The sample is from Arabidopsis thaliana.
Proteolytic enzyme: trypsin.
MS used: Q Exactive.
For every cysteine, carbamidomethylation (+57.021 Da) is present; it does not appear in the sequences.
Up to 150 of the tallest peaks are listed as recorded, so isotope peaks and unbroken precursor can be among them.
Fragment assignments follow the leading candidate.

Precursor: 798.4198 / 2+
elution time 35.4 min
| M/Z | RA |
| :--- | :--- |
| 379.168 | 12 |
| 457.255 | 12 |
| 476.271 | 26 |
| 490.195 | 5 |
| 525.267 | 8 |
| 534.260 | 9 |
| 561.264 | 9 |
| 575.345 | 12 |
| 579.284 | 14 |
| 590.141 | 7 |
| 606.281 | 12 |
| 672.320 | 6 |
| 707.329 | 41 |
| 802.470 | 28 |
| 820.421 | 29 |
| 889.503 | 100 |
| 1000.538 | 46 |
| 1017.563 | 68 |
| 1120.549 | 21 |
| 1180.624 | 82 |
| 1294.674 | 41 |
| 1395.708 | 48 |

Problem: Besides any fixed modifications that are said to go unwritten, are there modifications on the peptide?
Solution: None.

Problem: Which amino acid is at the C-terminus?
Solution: Lysine, symbol K.

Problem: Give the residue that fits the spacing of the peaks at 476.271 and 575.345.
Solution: Peak-to-peak difference 99.074; matches valine (V), residue mass 99.068.

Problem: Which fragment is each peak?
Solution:
mz,ion
476.271,y4
575.345,y5 +V
802.470,y7 +IN
889.503,y8 +S
1017.563,y9 +Q
1180.624,y10 +Y
1294.674,y11 +N
1395.708,y12 +T
579.284,b5
707.329,b6 +Q
1120.549,b10
1000.538,y9-NH3
561.264,b5-H2O

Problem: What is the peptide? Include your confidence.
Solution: SITNYQSINVDTLK (prob. 0.99)

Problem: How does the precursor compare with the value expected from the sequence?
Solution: Calc. m/z 798.4174, error +3.0 ppm.

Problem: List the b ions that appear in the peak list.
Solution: b5, b6 and b10.

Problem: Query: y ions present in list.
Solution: y4, y5, y7, y8, y9, y10, y11 and y12.

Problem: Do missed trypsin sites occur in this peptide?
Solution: The peptide contains none.